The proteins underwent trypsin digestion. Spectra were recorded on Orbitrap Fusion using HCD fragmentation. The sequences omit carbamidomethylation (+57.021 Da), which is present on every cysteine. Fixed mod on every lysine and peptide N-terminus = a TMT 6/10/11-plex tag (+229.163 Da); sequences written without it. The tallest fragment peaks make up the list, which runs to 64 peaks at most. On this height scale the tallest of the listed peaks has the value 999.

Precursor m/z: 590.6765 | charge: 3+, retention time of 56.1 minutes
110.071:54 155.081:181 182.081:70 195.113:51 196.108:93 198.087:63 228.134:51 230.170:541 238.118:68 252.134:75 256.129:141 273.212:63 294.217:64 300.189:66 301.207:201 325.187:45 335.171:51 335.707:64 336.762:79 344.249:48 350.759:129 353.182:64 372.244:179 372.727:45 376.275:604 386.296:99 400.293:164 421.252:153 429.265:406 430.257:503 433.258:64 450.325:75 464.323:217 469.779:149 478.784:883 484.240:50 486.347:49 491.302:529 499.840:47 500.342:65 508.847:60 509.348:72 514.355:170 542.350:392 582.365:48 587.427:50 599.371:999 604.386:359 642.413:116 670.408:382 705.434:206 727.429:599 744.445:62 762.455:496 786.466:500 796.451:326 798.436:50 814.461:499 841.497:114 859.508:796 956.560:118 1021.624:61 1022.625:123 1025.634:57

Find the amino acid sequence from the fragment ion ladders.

A precursor at m/z 590.6765 with charge 3+ means a neutral mass of 1769.008 Da.

In the y series, reading runs from the C-terminus and begins at water plus a proton (19.018):
y1 376.275: +357.257 = K(+229.16)
y2 491.302: +115.027 = D
y3 604.386: +113.084 = L/I
y4 705.434: +101.048 = T
y5 762.455: +57.021 = G
y6 859.508: +97.053 = P
y7 956.560: +97.052 = P
The last y ion falls 813.45 short of MH+, which corresponds to a gap of unknown composition

b fragments, read from the N-terminus, starting with one proton (1.007):
b1 301.207: +300.200 = A with the terminal +229.16
b2 372.244: +71.037 = A
b3 429.265: +57.021 = G
b4 542.350: +113.085 = L/I
b5 599.371: +57.021 = G
b6 670.408: +71.037 = A
b7 727.429: +57.021 = G
b8 814.461: +87.032 = S

Record: peptide AAGLGAGSPPGTLDK, matched; mass 1769.009 Da, calculated. The steps do not tell L from I, so the letters chosen there are not shown by the ladders.

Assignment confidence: 99%
Ions assigned: 155.081 = internal PG; 195.113 = internal PP; 228.134 = internal GLG; 230.170 = cleaved tag; 238.118 = internal PGT-H2O; 252.134 = internal PPG; 256.129 = internal PGT; 273.212 = a1; 301.207 = b1; 344.249 = a2; 353.182 = internal PPGT; 372.244 = b2; 372.727 = y5-H2O^2+; 376.275 = y1; 421.252 = y6-H2O^2+; 429.265 = b3; 430.257 = y6^2+; 469.779 = y7-H2O^2+; 478.784 = y7^2+; 484.240 = internal PGTLD; 491.302 = y2; 514.355 = a4; 542.350 = b4; 599.371 = b5; 604.386 = y3; 642.413 = a6; 670.408 = b6; 705.434 = y4; 727.429 = b7; 744.445 = y5-H2O; 762.455 = y5; 786.466 = a8; 796.451 = b8-H2O; 814.461 = b8; 841.497 = y6-H2O; 859.508 = y6; 956.560 = y7